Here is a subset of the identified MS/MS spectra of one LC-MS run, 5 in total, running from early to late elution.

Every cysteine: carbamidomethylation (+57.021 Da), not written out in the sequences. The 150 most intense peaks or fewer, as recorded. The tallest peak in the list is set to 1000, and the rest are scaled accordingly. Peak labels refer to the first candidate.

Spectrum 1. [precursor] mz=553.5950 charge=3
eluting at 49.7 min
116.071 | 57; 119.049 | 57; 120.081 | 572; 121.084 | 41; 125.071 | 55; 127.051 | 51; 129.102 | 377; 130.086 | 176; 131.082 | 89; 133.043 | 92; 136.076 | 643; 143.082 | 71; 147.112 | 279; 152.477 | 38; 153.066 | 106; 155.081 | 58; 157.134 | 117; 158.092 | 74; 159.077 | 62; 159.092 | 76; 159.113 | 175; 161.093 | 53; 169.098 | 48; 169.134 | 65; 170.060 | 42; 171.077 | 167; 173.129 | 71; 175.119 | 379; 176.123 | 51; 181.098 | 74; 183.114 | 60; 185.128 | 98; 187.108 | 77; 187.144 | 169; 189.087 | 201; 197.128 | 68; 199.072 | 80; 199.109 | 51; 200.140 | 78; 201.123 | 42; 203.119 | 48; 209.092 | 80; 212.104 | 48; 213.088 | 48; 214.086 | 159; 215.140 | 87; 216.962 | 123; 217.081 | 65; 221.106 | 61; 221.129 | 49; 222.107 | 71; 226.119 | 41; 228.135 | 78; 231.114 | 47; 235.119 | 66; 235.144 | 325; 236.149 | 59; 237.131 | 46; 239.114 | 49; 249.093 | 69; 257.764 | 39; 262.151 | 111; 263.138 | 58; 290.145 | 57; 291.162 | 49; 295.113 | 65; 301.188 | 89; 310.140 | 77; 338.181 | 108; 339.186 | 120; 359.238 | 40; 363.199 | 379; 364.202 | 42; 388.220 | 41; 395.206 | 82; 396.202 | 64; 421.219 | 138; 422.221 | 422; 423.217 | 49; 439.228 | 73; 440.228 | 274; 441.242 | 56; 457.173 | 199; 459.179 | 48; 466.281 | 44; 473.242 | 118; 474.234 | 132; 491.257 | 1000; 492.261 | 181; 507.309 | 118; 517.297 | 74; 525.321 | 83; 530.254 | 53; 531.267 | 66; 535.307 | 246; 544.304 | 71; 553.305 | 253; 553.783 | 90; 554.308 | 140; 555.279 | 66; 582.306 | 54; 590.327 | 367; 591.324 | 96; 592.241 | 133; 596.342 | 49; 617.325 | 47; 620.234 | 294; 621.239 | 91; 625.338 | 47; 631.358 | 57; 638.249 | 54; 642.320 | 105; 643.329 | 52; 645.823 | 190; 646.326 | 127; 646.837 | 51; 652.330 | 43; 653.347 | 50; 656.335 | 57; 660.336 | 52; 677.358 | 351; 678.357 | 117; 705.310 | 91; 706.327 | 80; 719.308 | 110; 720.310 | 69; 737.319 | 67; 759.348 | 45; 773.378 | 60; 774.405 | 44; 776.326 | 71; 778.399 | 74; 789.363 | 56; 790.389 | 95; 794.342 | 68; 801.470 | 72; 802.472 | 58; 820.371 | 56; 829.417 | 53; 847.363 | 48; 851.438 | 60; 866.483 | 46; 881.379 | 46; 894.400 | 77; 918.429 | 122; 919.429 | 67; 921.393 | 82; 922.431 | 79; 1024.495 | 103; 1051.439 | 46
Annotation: y1 175.119, y2 262.151, y3 363.199, y4 491.257, y5 590.327, y6 677.358, y6^2 339.186, y7 778.399, b5 638.249, b6 737.319, b7 794.342, b8 881.379, y1-NH3 158.092, y4-H2O 473.242, y4-NH3 474.234, y6-NH3 660.336, b2-H2O 209.092, b3-H2O 310.140, b4-H2O 457.173, b5-H2O 620.234, b6-H2O 719.308, b7-H2O 776.326, b10-H2O 1051.439, a2 199.109, imm Y 136.076, y1 isotope 176.123, y3 isotope 364.202, y4 isotope 492.261, b5-H2O isotope 621.239, y6 isotope 678.357, b6-H2O isotope 720.310
Top candidate: EPTM[Oxidation]YVGSTSVQTSR
How sure: high
Elemental formula: C68H111N19O27S | From protein: Complement C1s subcomponent (C1S, P09871) | Organism: Homo sapiens

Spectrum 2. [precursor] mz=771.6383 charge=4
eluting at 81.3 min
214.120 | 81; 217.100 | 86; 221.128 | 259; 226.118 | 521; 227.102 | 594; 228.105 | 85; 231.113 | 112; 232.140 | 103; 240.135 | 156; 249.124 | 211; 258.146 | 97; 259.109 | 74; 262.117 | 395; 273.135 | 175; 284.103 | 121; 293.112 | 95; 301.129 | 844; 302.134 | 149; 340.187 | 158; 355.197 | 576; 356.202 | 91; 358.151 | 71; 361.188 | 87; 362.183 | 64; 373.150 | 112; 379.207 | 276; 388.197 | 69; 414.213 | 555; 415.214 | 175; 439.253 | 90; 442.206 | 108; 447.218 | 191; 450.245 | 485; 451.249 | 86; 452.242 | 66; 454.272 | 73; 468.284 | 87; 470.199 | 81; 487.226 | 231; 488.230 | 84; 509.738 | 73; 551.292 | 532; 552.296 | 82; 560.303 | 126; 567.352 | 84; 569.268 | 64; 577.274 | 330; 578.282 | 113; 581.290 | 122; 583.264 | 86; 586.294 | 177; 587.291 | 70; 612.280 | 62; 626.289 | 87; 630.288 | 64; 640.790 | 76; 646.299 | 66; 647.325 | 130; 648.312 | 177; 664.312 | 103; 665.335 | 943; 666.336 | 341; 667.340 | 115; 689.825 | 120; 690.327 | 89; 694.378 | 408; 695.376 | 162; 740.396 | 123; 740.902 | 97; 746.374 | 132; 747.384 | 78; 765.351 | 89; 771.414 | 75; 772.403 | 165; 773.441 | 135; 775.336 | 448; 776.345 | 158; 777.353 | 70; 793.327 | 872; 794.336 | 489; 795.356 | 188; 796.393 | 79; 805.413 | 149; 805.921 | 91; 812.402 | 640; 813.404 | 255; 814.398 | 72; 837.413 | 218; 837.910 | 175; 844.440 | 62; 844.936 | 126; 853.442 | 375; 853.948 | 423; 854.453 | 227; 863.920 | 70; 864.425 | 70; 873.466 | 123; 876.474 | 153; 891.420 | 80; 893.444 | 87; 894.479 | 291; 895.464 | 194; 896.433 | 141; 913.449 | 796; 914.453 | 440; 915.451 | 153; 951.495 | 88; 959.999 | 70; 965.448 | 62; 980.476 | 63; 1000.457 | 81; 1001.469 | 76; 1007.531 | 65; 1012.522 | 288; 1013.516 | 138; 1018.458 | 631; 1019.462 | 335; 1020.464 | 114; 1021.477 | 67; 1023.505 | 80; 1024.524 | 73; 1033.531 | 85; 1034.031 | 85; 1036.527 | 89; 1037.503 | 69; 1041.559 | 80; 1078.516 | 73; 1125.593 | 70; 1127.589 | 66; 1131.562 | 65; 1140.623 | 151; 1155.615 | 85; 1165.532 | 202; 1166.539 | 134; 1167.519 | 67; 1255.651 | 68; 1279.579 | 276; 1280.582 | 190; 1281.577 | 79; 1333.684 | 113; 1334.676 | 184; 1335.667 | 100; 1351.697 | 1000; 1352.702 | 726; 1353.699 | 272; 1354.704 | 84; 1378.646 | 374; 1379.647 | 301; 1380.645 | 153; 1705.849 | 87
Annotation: y2 232.140, y3 379.207, y4 450.245, y5 551.292, y6 665.335, y7 812.402, y8 913.449, y9 1012.522, y10 1125.593, y12 1351.697, y13^2 740.396, y15^2 853.442, y17^2 959.999, y18^2 1033.531, b2 301.129, b3 414.213, b4 577.274, b5 664.312, b8 1018.458, b8^2 509.738, b9 1165.532, b9^2 583.264, b10 1279.579, b11 1378.646, b11^2 689.825, b17^2 1036.527, y3-NH3 362.183, y6-H2O 647.325, y6-NH3 648.312, y8-NH3 896.433, y12-H2O 1333.684, y12-NH3 1334.676, y14-NH3^2 796.393, y15-H2O^2 844.440, y15-NH3^2 844.936, y16-NH3^2 894.479, y17-NH3^2 951.495, y18-H2O^2 1024.524, b5-H2O 646.299, b6-H2O 775.336, b8-H2O 1000.457, a2 273.135, internal-NV 214.120, internal-TF-CO 221.128, internal-PQ 226.118, internal-EP 227.102, internal-TF-H2O 231.113, internal-EK-H2O 240.135, internal-TF 249.124, internal-EK 258.146, internal-FN 262.117, internal-PEL 340.187, internal-PEK 355.197, internal-FNV 361.188, internal-PELV 439.253, internal-PQFN 487.226, internal-PEKPE 581.290, internal-PQFNV 586.294, internal-PEKPEL 694.378, internal-EP isotope 228.105, b2 isotope 302.134, internal-PEK isotope 356.202, b3 isotope 415.214, y4 isotope 451.249, internal-PQFN isotope 488.230, y5 isotope 552.296, b4 isotope 578.282, y6 isotope 666.336, y6 2nd isotope 667.340, b11^2 isotope 690.327, internal-PEKPEL isotope 695.376, y13^2 isotope 740.902, b6-H2O isotope 776.345, b6-H2O 2nd isotope 777.353, y7 isotope 813.404, y15^2 isotope 853.948, y15^2 2nd isotope 854.453, y8 isotope 914.453, y8 2nd isotope 915.451, b8-H2O isotope 1001.469, b8 isotope 1019.462, b8 2nd isotope 1020.464, y18^2 isotope 1034.031, b9 isotope 1166.539, b10 isotope 1280.582, b10 2nd isotope 1281.577, y12 isotope 1352.702, y12 2nd isotope 1353.699, y12 3rd isotope 1354.704, b11 isotope 1379.647, b11 2nd isotope 1380.645
Top candidate: YHLYSEPQFNVPEKPELVTFNTAFGR
How sure: high
Elemental formula: C144H207N35O41 | From protein: Pantetheine hydrolase VNN2 (VNN2, O95498) | Organism: Homo sapiens

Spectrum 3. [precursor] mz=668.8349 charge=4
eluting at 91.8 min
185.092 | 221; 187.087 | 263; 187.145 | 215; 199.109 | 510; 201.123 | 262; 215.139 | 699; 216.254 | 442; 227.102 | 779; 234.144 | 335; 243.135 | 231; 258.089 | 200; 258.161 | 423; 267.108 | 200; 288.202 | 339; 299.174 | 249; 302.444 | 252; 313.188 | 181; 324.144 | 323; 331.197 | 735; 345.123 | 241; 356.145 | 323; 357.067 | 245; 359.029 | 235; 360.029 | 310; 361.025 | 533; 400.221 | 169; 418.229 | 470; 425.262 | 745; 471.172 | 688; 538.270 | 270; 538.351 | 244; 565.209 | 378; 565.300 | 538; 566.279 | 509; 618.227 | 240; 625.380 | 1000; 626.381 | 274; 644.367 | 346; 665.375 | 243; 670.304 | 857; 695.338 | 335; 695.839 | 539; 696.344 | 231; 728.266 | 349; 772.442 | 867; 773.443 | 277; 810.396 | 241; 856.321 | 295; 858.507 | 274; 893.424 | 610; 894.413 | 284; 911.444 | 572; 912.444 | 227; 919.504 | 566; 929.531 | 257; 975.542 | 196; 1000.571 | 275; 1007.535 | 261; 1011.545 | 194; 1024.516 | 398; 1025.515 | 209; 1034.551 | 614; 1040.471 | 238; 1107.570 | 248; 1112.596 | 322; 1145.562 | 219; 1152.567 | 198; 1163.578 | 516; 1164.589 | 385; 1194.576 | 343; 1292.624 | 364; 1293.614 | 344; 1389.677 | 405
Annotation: y2 288.202, y3 425.262, y4 538.351, y5 625.380, y5^2 313.188, y6 772.442, y7 919.504, y8 1034.551, y9 1163.578, y10 1292.624, y11 1389.677, y11^2 695.338, b2 243.135, b4 566.279, b6 810.396, b7 911.444, b8 1024.516, y9-H2O 1145.562, b7-H2O 893.424, b9-H2O 1107.570, b10-H2O 1194.576, a2 215.139, internal-PE-CO 199.109, internal-SI 201.123, internal-PE 227.102, internal-WH 324.144, internal-PEE 356.145, internal-PEED 471.172, y5 isotope 626.381, y11^2 isotope 695.839, y11^2 2nd isotope 696.344, y6 isotope 773.443, b7 isotope 912.444, b8 isotope 1025.515, y9 isotope 1164.589
Top candidate: LEWHPFTLTSAPEEDFFSIHIR
How sure: high
Elemental formula: C126H178N30O35

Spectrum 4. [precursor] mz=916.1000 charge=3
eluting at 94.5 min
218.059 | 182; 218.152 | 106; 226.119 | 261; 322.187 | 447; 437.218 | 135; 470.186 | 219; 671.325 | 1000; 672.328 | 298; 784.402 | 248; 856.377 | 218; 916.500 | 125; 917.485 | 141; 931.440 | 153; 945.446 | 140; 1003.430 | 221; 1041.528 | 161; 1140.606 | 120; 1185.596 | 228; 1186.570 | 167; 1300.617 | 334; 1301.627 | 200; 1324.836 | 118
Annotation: y2 322.187, y3 437.218, y5 671.325, y6 784.402, y9 1041.528, y11 1185.596, y12 1300.617, b2 218.059, internal-PQ 226.119, internal-PQED 470.186, y5 isotope 672.328, y12 isotope 1301.627
Top candidate: GCPQEDSDIAFLIDGSGSIIPHDFR
How sure: fairly high
Elemental formula: C119H180N32O41S | From protein: Integrin alpha-M (ITGAM, P11215) | Organism: Homo sapiens

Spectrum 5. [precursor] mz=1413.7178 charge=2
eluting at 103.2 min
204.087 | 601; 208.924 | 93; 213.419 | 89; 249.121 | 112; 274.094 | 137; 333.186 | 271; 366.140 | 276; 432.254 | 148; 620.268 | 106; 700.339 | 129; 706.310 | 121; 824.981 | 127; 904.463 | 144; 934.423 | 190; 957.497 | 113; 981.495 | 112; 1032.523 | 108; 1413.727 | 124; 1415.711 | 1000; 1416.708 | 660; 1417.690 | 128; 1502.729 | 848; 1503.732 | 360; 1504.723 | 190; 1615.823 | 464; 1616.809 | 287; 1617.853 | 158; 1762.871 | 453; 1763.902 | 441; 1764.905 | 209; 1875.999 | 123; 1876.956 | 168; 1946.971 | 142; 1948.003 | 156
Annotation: y3 333.186, y4 432.254, y8 904.463, y9 1032.523, y13 1415.711, y14 1502.729, y15 1615.823, y16 1762.871, y17 1875.999, y18 1946.971, b6-NH3 700.339, b8-NH3 934.423, y13 isotope 1416.708, y14 isotope 1503.732, y14 2nd isotope 1504.723
Top candidate: IDFLNNYALFLSPSAQQASWQVSAR
How sure: fairly high
Elemental formula: C129H192N34O38 | From protein: Apolipoprotein B-100 (APOB, P04114) | Organism: Homo sapiens

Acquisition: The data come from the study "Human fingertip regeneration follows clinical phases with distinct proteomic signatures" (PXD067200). The sample was sourced from Homo sapiens. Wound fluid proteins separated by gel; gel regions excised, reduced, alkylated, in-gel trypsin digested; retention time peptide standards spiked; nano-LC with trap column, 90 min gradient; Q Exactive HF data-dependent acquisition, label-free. Recorded for this sample: material: wound fluid; clinical group: fingertip amputation wound; treatment: silicone finger cap. Digestion protease: trypsin. Acquisition instrument: Q Exactive HF.